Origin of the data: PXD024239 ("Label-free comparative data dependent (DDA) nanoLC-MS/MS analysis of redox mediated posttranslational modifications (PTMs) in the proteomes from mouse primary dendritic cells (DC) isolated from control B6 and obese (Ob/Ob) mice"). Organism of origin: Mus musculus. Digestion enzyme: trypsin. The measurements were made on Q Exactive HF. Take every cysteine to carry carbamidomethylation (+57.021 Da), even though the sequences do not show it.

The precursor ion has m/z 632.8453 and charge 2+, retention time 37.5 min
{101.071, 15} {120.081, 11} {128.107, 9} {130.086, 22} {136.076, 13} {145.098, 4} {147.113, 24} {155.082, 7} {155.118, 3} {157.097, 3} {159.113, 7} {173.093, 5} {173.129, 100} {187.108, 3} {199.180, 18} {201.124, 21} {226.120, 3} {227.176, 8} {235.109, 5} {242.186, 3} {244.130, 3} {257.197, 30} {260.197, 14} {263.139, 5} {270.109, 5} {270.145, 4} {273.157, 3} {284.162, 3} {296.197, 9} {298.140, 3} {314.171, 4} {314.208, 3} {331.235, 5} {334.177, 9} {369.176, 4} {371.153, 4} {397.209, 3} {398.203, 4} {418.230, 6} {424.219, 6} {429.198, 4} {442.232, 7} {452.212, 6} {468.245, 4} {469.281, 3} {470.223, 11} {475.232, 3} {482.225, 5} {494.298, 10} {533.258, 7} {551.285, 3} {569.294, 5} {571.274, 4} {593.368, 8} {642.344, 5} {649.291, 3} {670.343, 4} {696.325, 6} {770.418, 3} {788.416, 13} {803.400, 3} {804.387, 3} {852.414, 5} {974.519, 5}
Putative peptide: LLSVGVVDSM(+15.99)TK
Confidence: confident, 99%
Other candidates: none
Elemental formula: C54H97N13O19S
Error: +1.3 ppm
Intensity explained: 25%
Backbone bonds with an ion: 7 of 11
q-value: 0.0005
Species: Mus musculus
Stretches of unproven order: V7-D8, S9-T11
Fragment annotation: y1-NH3 (130.086), y1 (147.113), a2 (199.180), b2 (227.176), b3-H2O (296.197), b3 (314.208), y7²⁺ (398.203), y4-CH4SO (418.230), y4 (482.225), y5-CH4SO (533.258), y6 (696.325), y8-CH4SO (788.416), y8 (852.414), y10-CH4SO (974.519)